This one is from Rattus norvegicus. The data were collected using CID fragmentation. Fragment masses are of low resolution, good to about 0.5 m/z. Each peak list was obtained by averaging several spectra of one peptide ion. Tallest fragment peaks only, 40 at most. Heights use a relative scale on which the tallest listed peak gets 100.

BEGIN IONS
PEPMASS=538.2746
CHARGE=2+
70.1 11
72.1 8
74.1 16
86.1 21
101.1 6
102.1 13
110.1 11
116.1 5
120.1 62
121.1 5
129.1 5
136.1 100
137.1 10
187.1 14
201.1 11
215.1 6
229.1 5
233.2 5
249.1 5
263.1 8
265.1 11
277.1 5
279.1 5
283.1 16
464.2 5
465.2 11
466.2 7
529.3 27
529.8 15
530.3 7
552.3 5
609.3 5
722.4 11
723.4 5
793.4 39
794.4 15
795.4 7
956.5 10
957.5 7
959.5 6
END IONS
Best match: DIVHSGLAYT - near certain, 99%
Elemental formula: C48H74N12O16 | Order not shown by the fragments: D1-I2, V3-H4
Assignments:
  136.1 imm Y
  120.1 y1
  793.4 b8
  529.3 precursor-H2O^2
  86.1 imm L/I
  283.1 y2
  794.4 b8 13C
  102.1 y1-H2O
  722.4 b7
  201.1 a2
  465.2 b4
  265.1 y2-H2O
  110.1 imm H
  956.5 b9
  72.1 imm V
  957.5 b9 13C
  552.3 b5
  723.4 b7 13C
  229.1 b2
  609.3 b6